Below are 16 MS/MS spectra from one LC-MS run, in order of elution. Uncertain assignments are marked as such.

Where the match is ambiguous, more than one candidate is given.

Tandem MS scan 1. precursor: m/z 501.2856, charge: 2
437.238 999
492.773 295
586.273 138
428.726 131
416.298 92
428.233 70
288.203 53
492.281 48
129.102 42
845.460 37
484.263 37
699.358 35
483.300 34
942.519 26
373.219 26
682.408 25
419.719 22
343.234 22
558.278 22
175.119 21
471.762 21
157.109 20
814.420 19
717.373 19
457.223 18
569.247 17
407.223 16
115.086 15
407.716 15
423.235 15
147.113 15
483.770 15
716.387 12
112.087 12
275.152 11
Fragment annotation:
  147.113 y1
  416.298 y3
  845.460 y6
  423.235 y6(2+)
  586.273 b4
  699.358 b5
  428.233 b6(2+)
  129.102 y1-H2O
  569.247 b4-NH3
  419.719 b6-NH3(2+)
  558.278 a4
  492.281 precursor-H2O(2+)
  492.773 precursor-NH3(2+)
  112.087 imm(R-NH3)
Rank 1: RYHELRK
Est. probability: 0.99
Theoretical neutral mass: 1000.5566 Da
Matched intensity: 36%
Protein match: Sulfatase (Amuc_1074, B2UR15)
Location: 523-529

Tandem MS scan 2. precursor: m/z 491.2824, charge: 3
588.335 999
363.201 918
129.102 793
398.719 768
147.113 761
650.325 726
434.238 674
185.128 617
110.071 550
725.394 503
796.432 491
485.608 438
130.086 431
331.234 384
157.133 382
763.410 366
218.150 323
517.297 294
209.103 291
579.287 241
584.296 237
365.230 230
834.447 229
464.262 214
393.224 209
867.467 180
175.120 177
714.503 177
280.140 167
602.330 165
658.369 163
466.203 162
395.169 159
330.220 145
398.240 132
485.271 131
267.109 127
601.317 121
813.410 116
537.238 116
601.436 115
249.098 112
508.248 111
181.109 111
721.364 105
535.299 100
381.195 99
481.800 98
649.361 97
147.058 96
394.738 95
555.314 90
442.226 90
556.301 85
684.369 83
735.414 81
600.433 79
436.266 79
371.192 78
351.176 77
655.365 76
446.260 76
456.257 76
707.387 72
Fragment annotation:
  175.120 y1
  330.220 y5(2+)
  394.738 y6(2+)
  658.369 y11(2+)
  456.257 b4
  684.369 b6
  813.410 b7
  649.361 b11(2+)
  485.608 precursor-NH3(3+)
Rank 1: RVAEVEELKSRR
Est. probability: 0.90
Theoretical neutral mass: 1470.8267 Da
Matched intensity: 8%
Protein match: Uncharacterized protein (Amuc_0919, B2UQL6)
Location: 121-132
Another precursor seems to contribute: LAAHAADLAK, 2+, precursor 490.78. Ions: y1 147.113, b2 185.128, y2 218.150, y3 331.234, b4 393.224, y4 446.260, b5 464.262, y5 517.297, b6 535.299, y6 588.335, b7 650.325, y7 725.394, b8 763.410, y8 796.432, b9 834.447, y9 867.467

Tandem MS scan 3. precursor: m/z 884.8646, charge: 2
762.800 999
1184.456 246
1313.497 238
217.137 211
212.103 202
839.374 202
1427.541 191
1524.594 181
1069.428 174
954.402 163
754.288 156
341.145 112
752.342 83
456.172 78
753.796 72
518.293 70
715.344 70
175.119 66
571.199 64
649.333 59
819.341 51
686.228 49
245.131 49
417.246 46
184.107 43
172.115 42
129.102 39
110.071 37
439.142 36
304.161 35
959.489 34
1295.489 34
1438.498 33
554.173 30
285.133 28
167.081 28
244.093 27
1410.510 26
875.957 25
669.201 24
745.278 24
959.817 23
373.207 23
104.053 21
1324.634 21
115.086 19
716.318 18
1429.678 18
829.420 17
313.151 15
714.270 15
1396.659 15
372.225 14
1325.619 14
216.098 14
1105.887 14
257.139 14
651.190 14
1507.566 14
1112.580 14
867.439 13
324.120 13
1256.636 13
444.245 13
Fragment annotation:
  175.119 y1
  304.161 y2
  417.246 y3
  518.293 y4
  649.333 y5
  752.342 y6
  839.374 y7
  954.402 y8
  1069.428 y9
  1184.456 y10
  1313.497 y11
  1427.541 y12
  714.270 y12(2+)
  1524.594 y13
  762.800 y13(2+)
  819.341 y14(2+)
  245.131 b2
  1295.489 y11-H2O
  1410.510 y12-NH3
  1507.566 y13-NH3
  753.796 y13-H2O(2+)
  754.288 y13-NH3(2+)
  217.137 a2
  184.107 int PN-CO
  212.103 int PN
  216.098 int NE-CO
  244.093 int NE
  341.145 int PNE
  456.172 int PNED
  571.199 int PNEDD
  686.228 int PNEDDD
  104.053 imm(M)
Rank 1: MLPNEDDDSCMTLER
Est. probability: 0.99
Theoretical neutral mass: 1767.7114 Da
Matched intensity: 84%
Protein match: Dihydrolipoyl dehydrogenase (Amuc_1689, B2UM63)
Location: 207-221

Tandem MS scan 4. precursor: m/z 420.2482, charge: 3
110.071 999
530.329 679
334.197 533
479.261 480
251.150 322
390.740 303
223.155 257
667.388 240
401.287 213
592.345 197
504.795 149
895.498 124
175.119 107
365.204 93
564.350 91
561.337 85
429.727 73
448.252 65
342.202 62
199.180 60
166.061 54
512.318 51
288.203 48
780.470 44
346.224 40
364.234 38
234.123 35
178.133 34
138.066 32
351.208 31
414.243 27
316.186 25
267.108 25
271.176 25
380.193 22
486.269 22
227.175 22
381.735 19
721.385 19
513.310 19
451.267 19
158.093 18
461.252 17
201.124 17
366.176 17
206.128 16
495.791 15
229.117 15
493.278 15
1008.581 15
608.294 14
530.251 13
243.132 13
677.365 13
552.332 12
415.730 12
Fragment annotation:
  175.119 y1
  288.203 y2
  401.287 y3
  530.329 y4
  667.388 y5
  334.197 y5(2+)
  780.470 y6
  390.740 y6(2+)
  895.498 y7
  448.252 y7(2+)
  1008.581 y8
  504.795 y8(2+)
  561.337 y9(2+)
  251.150 b2
  364.234 b3
  479.261 b4
  592.345 b5
  365.204 b6(2+)
  429.727 b7(2+)
  486.269 b8(2+)
  158.093 y1-NH3
  271.176 y2-NH3
  512.318 y4-H2O
  381.735 y6-H2O(2+)
  495.791 y8-H2O(2+)
  552.332 y9-H2O(2+)
  346.224 b3-H2O
  461.252 b4-H2O
  223.155 a2
  451.267 a4
  564.350 a5
  414.243 precursor-H2O(3+)
  199.180 int LL-CO
  201.124 int LD-CO
  227.175 int LL
  229.117 int LD
  243.132 int EL
  267.108 int HE
  342.202 int LLD
  366.176 int DIH
  380.193 int IHE
  493.278 int IHEL
  110.071 imm(H)
Rank 1: HLLDIHELLR
Est. probability: 0.99
Theoretical neutral mass: 1257.7194 Da
Matched intensity: 95%
Protein match: Tetratricopeptide TPR_2 repeat protein (Amuc_0025, B2UL83)
Location: 117-126

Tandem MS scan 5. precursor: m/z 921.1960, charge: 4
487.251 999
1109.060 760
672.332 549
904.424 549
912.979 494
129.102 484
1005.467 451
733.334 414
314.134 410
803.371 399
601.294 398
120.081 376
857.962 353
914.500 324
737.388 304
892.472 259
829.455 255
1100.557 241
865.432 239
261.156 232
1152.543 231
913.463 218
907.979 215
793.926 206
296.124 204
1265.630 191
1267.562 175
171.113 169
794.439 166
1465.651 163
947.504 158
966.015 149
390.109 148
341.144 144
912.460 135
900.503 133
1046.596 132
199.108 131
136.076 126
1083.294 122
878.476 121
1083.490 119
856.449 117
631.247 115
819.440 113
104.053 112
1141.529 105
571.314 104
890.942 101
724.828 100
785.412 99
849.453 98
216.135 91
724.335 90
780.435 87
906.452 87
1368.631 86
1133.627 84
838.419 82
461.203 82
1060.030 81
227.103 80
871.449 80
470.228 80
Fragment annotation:
  261.156 y2
  487.251 y4
  601.294 y5
  672.332 y6
  803.371 y7
  904.424 y8
  1005.467 y9
  1152.543 y10
  1267.562 y11
  1368.631 y12
  1465.651 y13
  733.334 y13(2+)
  216.135 b2
  571.314 b5
  819.440 b7
  1046.596 b9
  1133.627 b10
  737.388 b14(2+)
  793.926 b15(2+)
  829.455 b16(2+)
  857.962 b17(2+)
  914.500 b18(2+)
  966.015 b19(2+)
  1109.060 b22(2+)
  1265.630 b25(2+)
  129.102 y1-H2O
  470.228 y4-NH3
  724.335 y13-H2O(2+)
  724.828 y13-NH3(2+)
  199.108 b2-NH3
  785.412 b15-NH3(2+)
  849.453 b17-NH3(2+)
  1100.557 b22-NH3(2+)
  171.113 int GI
  227.103 int PE
  296.124 int DPT-H2O
  314.134 int DPT
  341.144 int NPE
  390.109 int CNGD
  461.203 int PTDF
  104.053 imm(M)
  120.081 imm(F)
Rank 1: SKNQLTFKVSGPADIAGICNGDPTDFTTMANPENK
Est. probability: 0.99
Theoretical neutral mass: 3680.7451 Da
Matched intensity: 76%
Protein match: Glycoside hydrolase family 2 sugar binding (Amuc_0290, B2UMS6)
Location: 907-941

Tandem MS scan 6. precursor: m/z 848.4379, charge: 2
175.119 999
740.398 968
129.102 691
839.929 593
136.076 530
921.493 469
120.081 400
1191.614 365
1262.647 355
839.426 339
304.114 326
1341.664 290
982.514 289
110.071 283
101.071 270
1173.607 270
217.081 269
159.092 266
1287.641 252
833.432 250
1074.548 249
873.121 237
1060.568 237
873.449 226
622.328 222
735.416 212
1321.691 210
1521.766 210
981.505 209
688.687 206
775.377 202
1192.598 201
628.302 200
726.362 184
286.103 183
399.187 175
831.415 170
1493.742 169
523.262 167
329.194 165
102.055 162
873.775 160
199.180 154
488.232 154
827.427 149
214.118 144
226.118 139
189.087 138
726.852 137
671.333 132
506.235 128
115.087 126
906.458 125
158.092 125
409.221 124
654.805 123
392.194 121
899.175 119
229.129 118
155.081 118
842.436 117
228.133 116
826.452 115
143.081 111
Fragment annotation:
  175.119 y1
  409.221 y3
  523.262 y4
  622.328 y5
  735.416 y6
  921.493 y7
  740.398 y12(2+)
  217.081 b2
  304.114 b3
  488.232 b5
  775.377 b7
  1074.548 b9
  1173.607 b10
  1287.641 b11
  1521.766 b13
  158.092 y1-NH3
  229.129 y2-NH3
  392.194 y3-NH3
  506.235 y4-NH3
  1060.568 y8-NH3
  1191.614 y9-NH3
  1262.647 y10-NH3
  286.103 b3-H2O
  399.187 b4-H2O
  189.087 a2
  839.426 precursor-H2O(2+)
  839.929 precursor-NH3(2+)
  214.118 int VN
  102.055 imm(E)
  136.076 imm(Y)
  159.092 imm(W)
Rank 1: SESLAMRWIVNYAR
Est. probability: 0.99
Theoretical neutral mass: 1694.8563 Da
Matched intensity: 58%
Protein match: Small ribosomal subunit protein uS7 (rpsG, B2UMU3)
Location: 97-110

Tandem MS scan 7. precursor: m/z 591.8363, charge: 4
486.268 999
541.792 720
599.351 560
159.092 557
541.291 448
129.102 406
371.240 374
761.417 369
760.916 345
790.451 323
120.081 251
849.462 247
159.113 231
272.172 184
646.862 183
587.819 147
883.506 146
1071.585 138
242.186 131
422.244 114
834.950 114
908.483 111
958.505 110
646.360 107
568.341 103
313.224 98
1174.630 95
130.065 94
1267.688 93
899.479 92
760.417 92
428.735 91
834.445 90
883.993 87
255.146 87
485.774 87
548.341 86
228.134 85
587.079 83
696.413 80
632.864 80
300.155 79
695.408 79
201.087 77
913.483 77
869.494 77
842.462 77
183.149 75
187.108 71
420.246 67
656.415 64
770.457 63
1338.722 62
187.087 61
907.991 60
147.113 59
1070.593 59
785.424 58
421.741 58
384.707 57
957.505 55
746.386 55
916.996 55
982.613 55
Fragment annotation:
  272.172 y2
  371.240 y3
  486.268 y4
  599.351 y5
  785.424 y6
  842.462 y7
  899.479 y8
  849.462 y15(2+)
  242.186 b2
  313.224 b3
  568.341 b6
  790.451 b16(2+)
  255.146 y2-NH3
  384.707 y6-NH3(2+)
  120.081 imm(F)
  159.092 imm(W)
Rank 1: IKAPSAVPLRVDFAGGWLDVPR
Est. probability: 0.99
Theoretical neutral mass: 2363.3114 Da
Matched intensity: 41%
Protein match: Cytidyltransferase-related domain protein (Amuc_1591, B2ULM4)
Location: 138-159
Another precursor seems to contribute: LRSDRDLPQPILDFFKTATK, 4+, precursor 591.08. Ions: y1 147.113, y4 420.246, y5 548.341, y6 695.408, y8 957.505, y9 1070.593

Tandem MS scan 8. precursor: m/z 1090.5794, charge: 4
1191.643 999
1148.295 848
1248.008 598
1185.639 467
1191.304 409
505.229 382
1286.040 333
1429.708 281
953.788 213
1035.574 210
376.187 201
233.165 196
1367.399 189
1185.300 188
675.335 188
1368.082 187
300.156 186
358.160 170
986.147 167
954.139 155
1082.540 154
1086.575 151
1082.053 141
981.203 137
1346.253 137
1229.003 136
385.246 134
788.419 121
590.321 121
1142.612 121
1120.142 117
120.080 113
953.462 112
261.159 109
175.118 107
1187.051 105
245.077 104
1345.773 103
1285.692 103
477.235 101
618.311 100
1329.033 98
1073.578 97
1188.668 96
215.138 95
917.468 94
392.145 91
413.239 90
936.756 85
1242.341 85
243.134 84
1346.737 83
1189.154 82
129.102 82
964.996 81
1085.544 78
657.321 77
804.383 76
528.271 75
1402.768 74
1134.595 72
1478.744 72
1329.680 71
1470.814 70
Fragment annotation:
  175.118 y1
  1120.142 y21(2+)
  1188.668 y22(2+)
  1470.814 y27(2+)
  1148.295 y31(3+)
  1191.304 y32(3+)
  1229.003 y33(3+)
  1248.008 y34(3+)
  1285.692 y35(3+)
  261.159 b2
  376.187 b3
  505.229 b4
  618.311 b5
  675.335 b6
  788.419 b7
  917.468 b8
  1142.612 y10-H2O
  657.321 b6-H2O
  233.165 a2
  477.235 a4
  590.321 a5
  300.156 int ELG
  358.160 int DEL
  392.145 int FDE
  413.239 int ELGI
  120.080 imm(F)
  1191.643 y32(3+) iso1
Rank 1: LFDELGIEPEIYHLNEAHGLAAAFHVLAKTGSVEEVRKR
Est. probability: 0.90
Theoretical neutral mass: 4358.2812 Da
Matched intensity: 54%
Protein match: Alpha-glucan phosphorylase (Amuc_0235, B2UMC9)
Location: 172-210

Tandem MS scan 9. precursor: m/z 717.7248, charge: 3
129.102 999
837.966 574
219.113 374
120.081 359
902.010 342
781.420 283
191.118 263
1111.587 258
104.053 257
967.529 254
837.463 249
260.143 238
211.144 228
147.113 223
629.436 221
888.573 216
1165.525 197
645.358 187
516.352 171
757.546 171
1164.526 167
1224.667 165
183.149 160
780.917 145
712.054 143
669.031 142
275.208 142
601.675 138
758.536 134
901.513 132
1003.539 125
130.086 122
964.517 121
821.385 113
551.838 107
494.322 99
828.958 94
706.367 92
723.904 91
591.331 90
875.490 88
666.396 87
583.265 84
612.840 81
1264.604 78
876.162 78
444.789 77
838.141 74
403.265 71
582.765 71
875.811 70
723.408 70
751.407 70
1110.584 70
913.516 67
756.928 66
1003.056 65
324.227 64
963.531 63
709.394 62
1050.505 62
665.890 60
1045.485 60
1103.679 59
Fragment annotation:
  147.113 y1
  275.208 y2
  403.265 y3
  516.352 y4
  629.436 y5
  888.573 y7
  444.789 y7(2+)
  494.322 y8(2+)
  551.838 y9(2+)
  665.890 y11(2+)
  723.408 y12(2+)
  780.917 y13(2+)
  837.463 y14(2+)
  901.513 y15(2+)
  219.113 b2
  591.331 b5
  706.367 b6
  821.385 b7
  1164.526 b10
  582.765 b10(2+)
  129.102 y1-H2O
  130.086 y1-NH3
  828.958 y14-NH3(2+)
  191.118 a2
  712.054 precursor-NH3(3+)
  260.143 int MK
  104.053 imm(M)
  120.081 imm(F)
  583.265 b10(2+) iso1
  666.396 y11(2+) iso1
  723.904 y12(2+) iso1
  1165.525 b10 iso1
Rank 1: FAMKLDDLDDVMKILQKK
Est. probability: 0.99
Theoretical neutral mass: 2150.1479 Da
Matched intensity: 57%
Protein match: Uncharacterized protein (Amuc_0126, B2ULS6)
Location: 482-499

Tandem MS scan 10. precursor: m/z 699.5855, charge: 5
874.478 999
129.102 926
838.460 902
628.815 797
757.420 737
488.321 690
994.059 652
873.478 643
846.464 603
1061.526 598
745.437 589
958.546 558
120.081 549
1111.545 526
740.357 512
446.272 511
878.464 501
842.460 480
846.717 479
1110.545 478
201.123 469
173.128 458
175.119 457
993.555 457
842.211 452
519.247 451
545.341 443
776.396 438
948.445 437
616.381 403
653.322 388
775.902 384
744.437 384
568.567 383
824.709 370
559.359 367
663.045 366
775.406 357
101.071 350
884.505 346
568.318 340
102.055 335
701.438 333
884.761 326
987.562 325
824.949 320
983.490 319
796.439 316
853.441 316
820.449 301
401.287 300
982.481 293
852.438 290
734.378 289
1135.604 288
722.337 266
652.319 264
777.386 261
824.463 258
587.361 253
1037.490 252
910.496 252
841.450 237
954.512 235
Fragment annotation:
  175.119 y1
  587.361 y5
  993.555 y18(2+)
  201.123 b2
  776.396 b20(3+)
  173.128 a2
  101.071 imm(Q)
  102.055 imm(E)
  120.081 imm(F)
  994.059 y18(2+) iso1
Rank 1: ISLGVRQLEDNPWADIESRFPIGTVIKGQVR
Est. probability: 0.60
Another precursor seems to contribute: HFNGPVSLEQIEQAVSLAR, 3+, precursor 699.04. Ions: y4 446.272, y5 545.341, y6 616.381, b6 652.319, y7 744.437, b8 852.438, y8 873.478

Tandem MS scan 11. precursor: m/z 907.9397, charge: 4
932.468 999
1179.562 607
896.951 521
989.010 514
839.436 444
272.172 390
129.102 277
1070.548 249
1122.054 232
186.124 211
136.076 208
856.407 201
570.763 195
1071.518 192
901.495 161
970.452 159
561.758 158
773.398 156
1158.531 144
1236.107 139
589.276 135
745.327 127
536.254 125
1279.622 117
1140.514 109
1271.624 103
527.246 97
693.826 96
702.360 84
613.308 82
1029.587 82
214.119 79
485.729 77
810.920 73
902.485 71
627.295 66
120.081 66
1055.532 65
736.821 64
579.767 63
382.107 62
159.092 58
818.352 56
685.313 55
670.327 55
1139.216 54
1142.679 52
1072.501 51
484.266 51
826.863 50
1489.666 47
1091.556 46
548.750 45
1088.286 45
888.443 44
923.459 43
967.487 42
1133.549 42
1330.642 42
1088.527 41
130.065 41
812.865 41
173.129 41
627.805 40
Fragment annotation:
  272.172 y2
  589.276 y5
  702.360 y6
  773.398 y7
  901.495 y8
  1029.587 y9
  1142.679 y10
  810.920 y14(2+)
  839.436 y15(2+)
  896.951 y16(2+)
  932.468 y17(2+)
  989.010 y18(2+)
  1070.548 y19(2+)
  1122.054 y20(2+)
  1179.562 y21(2+)
  1236.107 y22(2+)
  1279.622 y23(2+)
  1139.216 y30(3+)
  214.119 b2
  484.266 b4
  613.308 b5
  670.327 b6
  856.407 b7
  970.452 b8
  485.729 b8(2+)
  536.254 b9(2+)
  1158.531 b10
  579.767 b10(2+)
  1271.624 b11
  693.826 b12(2+)
  1489.666 b13
  745.327 b13(2+)
  826.863 b14(2+)
  888.443 y16-NH3(2+)
  923.459 y17-H2O(2+)
  527.246 b9-H2O(2+)
  1140.514 b10-H2O
  570.763 b10-H2O(2+)
  627.805 b11-NH3(2+)
  685.313 b12-NH3(2+)
  736.821 b13-NH3(2+)
  818.352 b14-NH3(2+)
  186.124 a2
  382.107 int DCY
  136.076 imm(Y)
  159.092 imm(W)
Rank 1: NVNREGWNTSIDCYLADGGYEELKKALGMEPR
Est. probability: 0.99
Theoretical neutral mass: 3627.7086 Da
Matched intensity: 85%
Protein match: NADH dehydrogenase (Quinone) (Amuc_1612, B2ULY8)
Location: 22-53

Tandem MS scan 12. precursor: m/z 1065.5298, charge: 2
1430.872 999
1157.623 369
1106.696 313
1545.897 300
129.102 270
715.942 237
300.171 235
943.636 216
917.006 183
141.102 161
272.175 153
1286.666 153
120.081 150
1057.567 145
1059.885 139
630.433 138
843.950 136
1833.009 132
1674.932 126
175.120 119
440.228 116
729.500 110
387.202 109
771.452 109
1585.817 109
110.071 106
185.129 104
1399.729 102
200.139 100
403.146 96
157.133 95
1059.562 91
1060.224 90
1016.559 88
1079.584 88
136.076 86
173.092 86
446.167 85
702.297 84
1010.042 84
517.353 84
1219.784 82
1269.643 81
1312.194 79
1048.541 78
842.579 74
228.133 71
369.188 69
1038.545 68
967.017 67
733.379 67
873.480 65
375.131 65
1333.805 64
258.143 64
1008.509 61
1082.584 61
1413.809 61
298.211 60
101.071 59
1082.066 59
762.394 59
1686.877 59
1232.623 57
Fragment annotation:
  733.379 y6
  1157.623 y10
  1286.666 y11
  1399.729 y12
  1585.817 y14
  375.131 b4
  446.167 b5
  129.102 y1-H2O
  1269.643 y11-NH3
  101.071 imm(Q)
Rank 1: GMADAVDALEPDVLCLQEIK
Est. probability: 0.90
Theoretical neutral mass: 2129.0384 Da
Matched intensity: 17%
Protein match: Exodeoxyribonuclease III Xth (Amuc_0958, B2UQQ5)
Location: 18-37

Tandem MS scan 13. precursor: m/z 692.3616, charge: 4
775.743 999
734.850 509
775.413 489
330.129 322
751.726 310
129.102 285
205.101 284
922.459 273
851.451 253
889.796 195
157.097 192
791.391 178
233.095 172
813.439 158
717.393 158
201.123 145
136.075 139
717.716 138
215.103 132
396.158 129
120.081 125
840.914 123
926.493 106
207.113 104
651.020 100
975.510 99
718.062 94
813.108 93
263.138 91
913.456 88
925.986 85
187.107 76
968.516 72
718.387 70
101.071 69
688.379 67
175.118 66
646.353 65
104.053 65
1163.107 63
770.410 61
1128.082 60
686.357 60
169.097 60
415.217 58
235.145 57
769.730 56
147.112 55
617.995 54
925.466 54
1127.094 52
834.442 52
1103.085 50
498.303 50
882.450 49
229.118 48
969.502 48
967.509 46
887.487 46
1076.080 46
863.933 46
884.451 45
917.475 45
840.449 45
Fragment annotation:
  175.118 y1
  925.986 y14(2+)
  975.510 y15(2+)
  688.379 y16(3+)
  717.393 y17(3+)
  1127.094 y18(2+)
  751.726 y18(3+)
  775.413 y19(3+)
  813.108 y20(3+)
  851.451 y21(3+)
  889.796 y22(3+)
  215.103 b2
  330.129 b3
  917.475 y14-NH3(2+)
  187.107 a2
  104.053 imm(M)
  120.081 imm(F)
  136.075 imm(Y)
  775.743 y19(3+) iso1
  813.439 y20(3+) iso1
  926.493 y14(2+) iso1
Rank 1: VDDIACSLVSNFMEKLRRLHTYR
Est. probability: 0.90
Theoretical neutral mass: 2765.4105 Da
Matched intensity: 48%
Protein match: Formate acetyltransferase (Amuc_1543, B2ULH7)
Location: 575-597

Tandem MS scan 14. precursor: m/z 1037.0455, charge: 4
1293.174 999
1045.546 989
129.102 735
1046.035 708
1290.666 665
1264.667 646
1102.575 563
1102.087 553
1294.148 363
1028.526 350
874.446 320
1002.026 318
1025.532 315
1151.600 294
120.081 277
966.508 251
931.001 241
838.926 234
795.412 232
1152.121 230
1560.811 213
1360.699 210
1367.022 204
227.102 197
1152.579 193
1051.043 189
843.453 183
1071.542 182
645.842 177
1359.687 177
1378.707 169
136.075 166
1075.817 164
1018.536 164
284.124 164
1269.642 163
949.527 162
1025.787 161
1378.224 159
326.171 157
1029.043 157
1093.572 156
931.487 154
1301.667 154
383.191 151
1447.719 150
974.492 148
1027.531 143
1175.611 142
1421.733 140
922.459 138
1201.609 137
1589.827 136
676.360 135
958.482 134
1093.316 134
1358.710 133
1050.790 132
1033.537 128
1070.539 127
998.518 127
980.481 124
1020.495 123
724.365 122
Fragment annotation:
  1290.666 y11
  645.842 y11(2+)
  1589.827 y14
  795.412 y14(2+)
  838.926 y15(2+)
  874.446 y16(2+)
  931.001 y17(2+)
  966.508 y18(2+)
  1002.026 y19(2+)
  1045.546 y20(2+)
  1102.087 y21(2+)
  1151.600 y22(2+)
  1264.667 y24(2+)
  843.453 y24(3+)
  1293.174 y25(2+)
  1378.224 y27(2+)
  1421.733 y28(2+)
  1175.611 b11
  1447.719 b14
  724.365 b14(2+)
  1560.811 b15
  922.459 b18(2+)
  1028.526 b20(2+)
  129.102 y1-H2O
  1093.572 y21-NH3(2+)
  1269.642 b26-H2O(2+)
  227.102 int PE
  284.124 int GPE
  326.171 int PEV
  383.191 int GPEV
  136.075 imm(Y)
Rank 1: MKPVIGYTLGDQSGIGPEVISAALASGELPEDAEYRLIGK
Est. probability: 0.90
Theoretical neutral mass: 4144.1402 Da
Matched intensity: 59%
Protein match: 4-hydroxythreonine-4-phosphate dehydrogenase (Amuc_1477, B2UL26)
Location: 1-40

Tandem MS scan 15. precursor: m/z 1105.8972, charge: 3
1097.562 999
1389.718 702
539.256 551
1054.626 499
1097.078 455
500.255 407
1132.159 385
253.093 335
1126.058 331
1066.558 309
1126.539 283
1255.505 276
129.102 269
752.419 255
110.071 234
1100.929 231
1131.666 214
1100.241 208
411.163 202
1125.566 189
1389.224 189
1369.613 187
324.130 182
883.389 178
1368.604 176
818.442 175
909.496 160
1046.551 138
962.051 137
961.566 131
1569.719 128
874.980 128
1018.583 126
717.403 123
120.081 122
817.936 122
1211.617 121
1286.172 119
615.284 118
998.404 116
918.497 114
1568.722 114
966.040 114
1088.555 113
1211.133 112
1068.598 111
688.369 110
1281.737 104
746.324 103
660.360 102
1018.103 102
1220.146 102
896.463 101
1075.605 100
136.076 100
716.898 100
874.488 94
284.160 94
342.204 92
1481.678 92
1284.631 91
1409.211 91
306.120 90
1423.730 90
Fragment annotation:
  500.255 y5
  615.284 y6
  746.324 y7
  883.389 y8
  998.404 y9
  1255.505 y11
  1368.604 y12
  1481.678 y13
  1568.722 y14
  1125.566 y21(2+)
  1389.224 y26(2+)
  253.093 b2
  324.130 b3
  411.163 b4
  539.256 b5
  896.463 b8
  1066.558 b10
  660.360 b13(2+)
  716.898 b14(2+)
  752.419 b15(2+)
  817.936 b16(2+)
  874.488 b17(2+)
  306.120 b3-H2O
  909.496 b18-NH3(2+)
  966.040 b19-NH3(2+)
  110.071 imm(H)
  120.081 imm(F)
  717.403 b14(2+) iso1
  818.442 b16(2+) iso1
  1126.058 y21(2+) iso1
  1369.613 y12 iso1
  1569.719 y14 iso1
Rank 1: HDASKPLFGLPVGIAMLSLIEQDHMDGGPNR
Est. probability: 0.99
Theoretical neutral mass: 3314.6540 Da
Matched intensity: 47%
Protein match: GreA/GreB family elongation factor (Amuc_0531, B2UNZ9)
Location: 352-382

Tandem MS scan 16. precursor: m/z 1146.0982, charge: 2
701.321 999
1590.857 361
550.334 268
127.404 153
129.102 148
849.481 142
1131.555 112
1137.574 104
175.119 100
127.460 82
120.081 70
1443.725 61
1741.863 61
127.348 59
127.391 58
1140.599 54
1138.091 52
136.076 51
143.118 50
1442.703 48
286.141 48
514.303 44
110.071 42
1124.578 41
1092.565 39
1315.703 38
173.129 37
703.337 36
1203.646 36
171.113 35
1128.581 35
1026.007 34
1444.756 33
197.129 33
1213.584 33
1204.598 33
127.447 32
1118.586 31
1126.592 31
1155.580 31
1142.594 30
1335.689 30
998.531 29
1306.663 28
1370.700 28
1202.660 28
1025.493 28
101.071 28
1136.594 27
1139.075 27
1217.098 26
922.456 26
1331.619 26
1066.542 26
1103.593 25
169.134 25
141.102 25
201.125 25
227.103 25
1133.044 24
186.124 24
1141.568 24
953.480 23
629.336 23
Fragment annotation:
  175.119 y1
  550.334 y4
  849.481 y7
  1136.594 y10
  1590.857 y14
  701.321 b7
  1155.580 b11
  1442.703 b14
  1118.586 y10-H2O
  1137.574 precursor-NH3(2+)
  136.076 imm(Y)
Rank 1: AREAASDPMLLATDLADYLVR
Est. probability: 0.90
Theoretical neutral mass: 2290.1627 Da
Matched intensity: 49%
Protein match: Argininosuccinate lyase (argH, B2UQD9)
Location: 356-376

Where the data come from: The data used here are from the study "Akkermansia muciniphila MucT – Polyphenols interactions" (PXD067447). Biological source: Akkermansia muciniphila ATCC BAA-835. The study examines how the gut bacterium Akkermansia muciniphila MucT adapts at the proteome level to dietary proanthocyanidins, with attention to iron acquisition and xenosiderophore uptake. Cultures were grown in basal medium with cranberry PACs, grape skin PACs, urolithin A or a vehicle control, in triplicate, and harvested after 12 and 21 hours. Conditions of this sample: strain: MucT (ATCC BAA-835); material: cells; medium: basal medium; treatment: vehicle control; time: 21 h. Digestion of the proteins employed trypsin. Acquired on Orbitrap Exploris 480 with HCD.